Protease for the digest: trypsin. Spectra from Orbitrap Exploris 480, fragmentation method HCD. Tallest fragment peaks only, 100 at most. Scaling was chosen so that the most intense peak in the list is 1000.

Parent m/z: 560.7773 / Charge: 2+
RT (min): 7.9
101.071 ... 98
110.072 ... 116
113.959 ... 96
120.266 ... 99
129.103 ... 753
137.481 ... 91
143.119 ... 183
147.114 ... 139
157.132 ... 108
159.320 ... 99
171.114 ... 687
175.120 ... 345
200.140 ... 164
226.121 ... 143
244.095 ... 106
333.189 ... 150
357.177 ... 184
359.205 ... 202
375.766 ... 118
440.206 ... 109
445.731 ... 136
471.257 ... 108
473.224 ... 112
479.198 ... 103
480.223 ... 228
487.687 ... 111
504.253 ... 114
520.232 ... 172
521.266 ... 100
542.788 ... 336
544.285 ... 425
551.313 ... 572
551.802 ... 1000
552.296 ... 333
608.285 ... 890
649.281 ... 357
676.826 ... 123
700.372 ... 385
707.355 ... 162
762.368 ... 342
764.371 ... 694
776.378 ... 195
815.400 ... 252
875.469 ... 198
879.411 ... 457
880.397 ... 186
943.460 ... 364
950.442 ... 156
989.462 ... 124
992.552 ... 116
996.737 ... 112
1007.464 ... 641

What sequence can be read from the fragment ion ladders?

The 2+ precursor at m/z 560.7773 corresponds to a neutral mass of 1119.540 Da.

Take water plus a proton (19.018) as the start and read the y series from the C-terminus:
y1 175.120: +156.102 = R
y3 333.189: +158.069 = maybe A + S, or G + T; order not shown
y4 480.223: +147.034 = M(+15.99)
y5 608.285: +128.062 = Q
y6 707.355: +99.070 = V
y7 764.371: +57.016 = G
y8 879.411: +115.040 = D
y9 950.442: +71.031 = A
y10 1007.464: +57.022 = G
From the last y ion up to MH+: 113.08 = L/I

b series, read from the N-terminus, starting from a proton (1.007):
b2 171.114: +170.107 = maybe A + V, or G + L/I; order not shown
b ion 357.177: +186.063 = maybe W, or A + D, or E + G; order not shown

Result: LGADGVQM(ox)[158.069]R, incomplete where a mass is shown. Mass does not tell L from I, so L stands for either.

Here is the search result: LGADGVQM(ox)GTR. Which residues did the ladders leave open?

GT weighs 158.069, for the gap of 158.069.
Whole peptide: calculated 1119.534 Da, measured 1119.540.

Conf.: 0.99
Assigned peaks: y5 at 608.285 | y7 at 764.371 | b2 at 171.114 | y10 at 1007.464 | y8 at 879.411 | y5-CH4SO at 544.285 | y10-CH4SO at 943.460 | y1 at 175.120 | y8-CH4SO at 815.400 | y4 at 480.223 | b4 at 357.177 | a2 at 143.119 | y6 at 707.355 | y9 at 950.442 | y3 at 333.189 | y10-H2O at 989.462 | y8++ at 440.206 | GAD internal at 244.095 | immonium Q at 101.071